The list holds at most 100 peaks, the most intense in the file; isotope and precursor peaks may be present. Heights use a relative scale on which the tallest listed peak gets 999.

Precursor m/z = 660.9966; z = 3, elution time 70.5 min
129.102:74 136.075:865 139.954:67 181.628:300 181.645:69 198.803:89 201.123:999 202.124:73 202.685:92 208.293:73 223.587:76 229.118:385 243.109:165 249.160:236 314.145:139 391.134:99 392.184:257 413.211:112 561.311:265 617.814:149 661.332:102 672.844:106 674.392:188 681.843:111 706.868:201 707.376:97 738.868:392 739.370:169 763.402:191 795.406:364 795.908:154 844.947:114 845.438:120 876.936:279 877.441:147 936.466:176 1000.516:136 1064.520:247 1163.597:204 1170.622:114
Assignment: DLYINQAVQM(ox)DISGNRK (confidence 99%)
Modified residues: oxidation on M10 | Calculated mass: 1979.9735 Da | Error: -2.8 ppm | Intensity explained: 79% | Bond coverage: 10 of 16 | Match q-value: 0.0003 | Protein match: Small ribosomal subunit protein eS7y (RPS7B, Q9M885) | Residues: 43-59 | Observed mass: 1979.968 Da | Residues whose order the peaks leave open: D1-L2, M10-D11, S13-K17
Assignments: y1-H2O+ 129.102 | immonium Y 136.075 | a2+ 201.123 | a2+ M+1 202.124 | b2+ 229.118 | internal NQ 243.109 | internal NQA 314.145 | b3+ 392.184 | y5+ 561.311 | y11++ 617.814 | y12-H2O++ 672.844 | y6+ 674.392 | y12++ 681.843 | y13-CH4SO++ 706.868 | y13-CH4SO++ M+1 707.376 | y13++ 738.868 | y13++ M+1 739.370 | y14++ 795.406 | y14++ M+1 795.908 | y15++ 876.936 | y15++ M+1 877.441 | y8+ 936.466 | y9-CH4SO+ 1000.516 | y9+ 1064.520 | y10+ 1163.597 | y11-CH4SO+ 1170.622

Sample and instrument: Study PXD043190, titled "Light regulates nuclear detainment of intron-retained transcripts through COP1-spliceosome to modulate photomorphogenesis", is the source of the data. Species sampled: Arabidopsis thaliana. Immunoprecipitation of tagged DCS proteins, on-bead Lys-C/trypsin digestion, StageTip cleanup; Easy-nLC 1200 with a 35 cm C18 column, 75 min gradient; Orbitrap Eclipse DDA with HCD fragmentation and ion-trap MS2. The sample: genotype: DCS3 overexpression (HA tag); treatment: immunoprecipitation bait DCS3 (HA tag). Proteins were cut into peptides with trypsin. The technique used to fragment the peptides was HCD.